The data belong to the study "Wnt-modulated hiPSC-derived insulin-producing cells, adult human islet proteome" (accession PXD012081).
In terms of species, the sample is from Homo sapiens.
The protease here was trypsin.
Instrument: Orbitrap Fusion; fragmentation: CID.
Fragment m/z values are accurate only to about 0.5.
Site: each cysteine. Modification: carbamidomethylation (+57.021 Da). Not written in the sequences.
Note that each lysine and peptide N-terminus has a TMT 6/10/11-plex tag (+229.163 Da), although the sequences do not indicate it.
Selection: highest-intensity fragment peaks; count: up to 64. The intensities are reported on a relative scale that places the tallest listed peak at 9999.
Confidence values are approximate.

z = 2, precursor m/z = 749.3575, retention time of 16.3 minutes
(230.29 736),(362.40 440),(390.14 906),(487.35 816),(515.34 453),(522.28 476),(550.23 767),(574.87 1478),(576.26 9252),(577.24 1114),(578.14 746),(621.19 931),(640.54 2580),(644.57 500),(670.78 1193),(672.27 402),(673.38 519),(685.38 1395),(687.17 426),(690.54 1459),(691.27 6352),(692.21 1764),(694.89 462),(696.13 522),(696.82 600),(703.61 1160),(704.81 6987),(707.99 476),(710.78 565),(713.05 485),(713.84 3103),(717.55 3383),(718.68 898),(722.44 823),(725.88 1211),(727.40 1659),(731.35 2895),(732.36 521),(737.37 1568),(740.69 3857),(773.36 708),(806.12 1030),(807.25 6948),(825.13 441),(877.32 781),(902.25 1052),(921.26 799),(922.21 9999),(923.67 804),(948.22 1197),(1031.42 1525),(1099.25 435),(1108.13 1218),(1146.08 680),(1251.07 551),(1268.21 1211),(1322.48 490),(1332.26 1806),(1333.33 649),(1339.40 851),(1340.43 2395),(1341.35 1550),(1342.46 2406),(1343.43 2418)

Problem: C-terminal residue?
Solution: Alanine, symbol A.

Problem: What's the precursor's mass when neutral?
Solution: M = (m/z − 1.00728) × 2 = 1496.700 Da.

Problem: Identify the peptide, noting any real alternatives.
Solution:
* CCAADDKEA | very high, 99%

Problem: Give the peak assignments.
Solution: 576.26 is y3 | 691.27 is y4 | 877.32 is y6 | 390.14 is b1 | 550.23 is b2 | 621.19 is b3 | 807.25 is b5 | 922.21 is b6 | 704.81 is b8++ | 673.38 is y4-H2O | 522.28 is a2 | 740.69 is precursor-H2O++ | 577.24 is y3 13C